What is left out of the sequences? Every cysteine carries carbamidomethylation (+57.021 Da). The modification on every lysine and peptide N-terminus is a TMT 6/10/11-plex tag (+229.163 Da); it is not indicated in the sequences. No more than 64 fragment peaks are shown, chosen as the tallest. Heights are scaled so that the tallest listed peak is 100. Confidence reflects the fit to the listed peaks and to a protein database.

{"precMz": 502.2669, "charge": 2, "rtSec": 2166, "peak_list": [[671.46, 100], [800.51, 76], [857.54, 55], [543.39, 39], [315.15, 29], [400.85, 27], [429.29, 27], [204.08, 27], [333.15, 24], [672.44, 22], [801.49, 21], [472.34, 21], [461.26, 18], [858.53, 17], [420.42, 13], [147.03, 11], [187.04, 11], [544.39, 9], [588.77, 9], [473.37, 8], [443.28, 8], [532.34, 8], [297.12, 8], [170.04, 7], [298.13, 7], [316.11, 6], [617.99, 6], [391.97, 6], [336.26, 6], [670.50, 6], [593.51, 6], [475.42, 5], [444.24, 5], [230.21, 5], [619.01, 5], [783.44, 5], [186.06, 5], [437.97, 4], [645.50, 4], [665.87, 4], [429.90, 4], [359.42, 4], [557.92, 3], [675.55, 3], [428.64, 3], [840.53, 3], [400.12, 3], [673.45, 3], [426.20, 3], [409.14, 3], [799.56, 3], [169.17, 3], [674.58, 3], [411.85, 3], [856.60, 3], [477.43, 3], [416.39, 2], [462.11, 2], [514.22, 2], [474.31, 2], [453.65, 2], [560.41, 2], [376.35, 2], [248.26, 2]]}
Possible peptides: {"EIAQEGQ": "almost certain"}
Chemical formula: C39[13C]4H71N10[15N]O16
Calculated mass: 1002.5185 Da
Share of listed intensity explained: 69%
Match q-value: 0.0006
Taxon: Pelagomonas calceolata
Neutral mass: 1002.519 Da
Order taken from the database: E1-I2
Interpreted peaks: 671.46 [b4], 800.51 [b5], 857.54 [b6], 543.39 [b3], 315.15 [y3-H2O], 204.08 [y2], 333.15 [y3], 672.44 [b4 13C], 801.49 [b5 13C], 472.34 [b2], 461.26 [y4], 858.53 [b6 13C], 147.03 [y1], 187.04 [y2-NH3], 544.39 [b3 13C], 473.37 [b2 13C], 443.28 [y4-H2O], 532.34 [y5], 783.44 [b5-NH3], 840.53 [b6-NH3], 462.11 [y4 13C], 514.22 [y5-H2O]

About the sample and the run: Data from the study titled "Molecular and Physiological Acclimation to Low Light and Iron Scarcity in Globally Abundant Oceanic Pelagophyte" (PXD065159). Species: Pelagomonas calceolata. Cell pellets lysed, proteins reduced, alkylated, trypsin digested, C18 desalted, TMT10plex labelled with pooled reference channels, five sets fractionated by high-pH C18 and analysed on an LTQ Orbitrap Velos. Recorded for this sample: strain: CCMP1756; material: cells; medium: Aquil synthetic seawater; mixed conditions: iron replete, deplete and resupply at high and low light, day and night, plus pooled reference; fraction: 4. Proteolysis was carried out with trypsin. How were the spectra acquired? On LTQ Orbitrap Velos, using CID. Low-resolution MS/MS; allow 0.5 m/z on fragment masses.